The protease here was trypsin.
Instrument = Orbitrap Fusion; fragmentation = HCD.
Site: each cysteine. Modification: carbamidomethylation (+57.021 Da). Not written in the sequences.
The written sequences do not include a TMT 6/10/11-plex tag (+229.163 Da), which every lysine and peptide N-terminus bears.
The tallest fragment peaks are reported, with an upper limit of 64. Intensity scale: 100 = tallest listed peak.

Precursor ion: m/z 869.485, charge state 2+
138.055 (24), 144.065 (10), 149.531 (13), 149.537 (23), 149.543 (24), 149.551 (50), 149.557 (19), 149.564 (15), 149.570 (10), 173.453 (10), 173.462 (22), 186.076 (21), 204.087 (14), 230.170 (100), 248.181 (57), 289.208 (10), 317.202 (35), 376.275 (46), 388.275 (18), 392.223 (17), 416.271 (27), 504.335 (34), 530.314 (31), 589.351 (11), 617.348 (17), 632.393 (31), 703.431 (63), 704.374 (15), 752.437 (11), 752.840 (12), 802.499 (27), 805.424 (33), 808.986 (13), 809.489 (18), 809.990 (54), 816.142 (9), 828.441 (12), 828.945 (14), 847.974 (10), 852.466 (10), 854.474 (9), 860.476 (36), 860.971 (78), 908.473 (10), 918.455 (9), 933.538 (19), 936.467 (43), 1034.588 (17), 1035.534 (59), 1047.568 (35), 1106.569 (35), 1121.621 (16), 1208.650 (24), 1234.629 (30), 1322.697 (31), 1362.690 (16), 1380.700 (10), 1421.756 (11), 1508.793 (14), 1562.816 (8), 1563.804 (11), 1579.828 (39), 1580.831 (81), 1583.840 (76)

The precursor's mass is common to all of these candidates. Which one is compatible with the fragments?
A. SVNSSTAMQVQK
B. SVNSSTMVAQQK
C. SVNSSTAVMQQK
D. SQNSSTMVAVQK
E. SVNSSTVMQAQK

Option: B; peptide: SVNSSTMVAQQK.

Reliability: secure, 99%
Peak assignments: tag ion (230.17) | a1 (289.21) | b1 (317.20) | y1 (376.28) | a2 (388.28) | b2 (416.27) | y2 (504.34) | b3 (530.31) | a4 (589.35) | b4 (617.35) | y3 (632.39) | y4 (703.43) | b5 (704.37) | y5 (802.50) | b6 (805.42) | precursor-H2O 2+ (860.48) | precursor-NH3 2+ (860.97) | a7 (908.47) | b7-H2O (918.46) | y6 (933.54) | b7 (936.47) | y7 (1034.59) | b8 (1035.53) | b9 (1106.57) | y8 (1121.62) | y9 (1208.65) | b10 (1234.63) | y10 (1322.70) | b11 (1362.69) | y11 (1421.76)